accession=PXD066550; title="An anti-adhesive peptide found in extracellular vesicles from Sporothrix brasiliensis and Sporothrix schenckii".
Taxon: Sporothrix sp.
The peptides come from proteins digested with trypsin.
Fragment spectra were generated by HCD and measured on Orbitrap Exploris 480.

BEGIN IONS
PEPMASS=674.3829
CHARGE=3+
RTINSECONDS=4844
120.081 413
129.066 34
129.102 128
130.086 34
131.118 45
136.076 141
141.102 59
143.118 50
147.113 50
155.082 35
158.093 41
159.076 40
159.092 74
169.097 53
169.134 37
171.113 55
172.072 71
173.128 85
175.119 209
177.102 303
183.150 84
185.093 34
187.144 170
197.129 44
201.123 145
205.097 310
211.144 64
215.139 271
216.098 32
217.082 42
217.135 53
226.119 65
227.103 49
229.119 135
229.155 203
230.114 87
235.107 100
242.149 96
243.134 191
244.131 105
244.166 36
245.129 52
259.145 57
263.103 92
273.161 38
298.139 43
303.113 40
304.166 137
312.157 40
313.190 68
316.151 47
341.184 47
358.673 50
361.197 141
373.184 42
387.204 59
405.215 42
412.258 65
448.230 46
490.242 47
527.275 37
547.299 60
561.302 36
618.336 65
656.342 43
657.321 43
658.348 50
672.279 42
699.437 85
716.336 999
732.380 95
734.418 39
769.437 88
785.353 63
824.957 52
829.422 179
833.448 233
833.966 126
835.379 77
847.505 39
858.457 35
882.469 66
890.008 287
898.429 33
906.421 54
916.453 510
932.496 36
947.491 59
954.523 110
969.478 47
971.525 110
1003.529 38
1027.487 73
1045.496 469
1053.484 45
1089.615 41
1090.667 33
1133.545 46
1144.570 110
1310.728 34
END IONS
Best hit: LEIQARPPIAVTNAVSWR (99%)
PTMs: none
Molecular formula: C91H149N27O25
Calculated mass: 2020.1218 Da
Matched intensity: 19%
Bonds covered: 12 of 17
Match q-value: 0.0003
Neutral mass: 2020.127 Da
Residues the ladder does not order: I3-Q4, A5-R6, P7-I9, V11-T12
Explained peaks: y1-NH3 (158.093) | Imm-W (159.092) | y1 (175.119) | a2 (215.139) | b2 (243.134) | internal-IQA (313.190) | y2 (361.197) | internal-VSW (373.184) | y3 (448.230) | y4 (547.299) | y5 (618.336) | y6 (732.380) | y14(2+) (769.437) | y15-NH3(2+) (824.957) | y16(2+) (890.008) | y8 (932.496) | y17(2+) (954.523) | y9 (1003.529) | y12 (1310.728)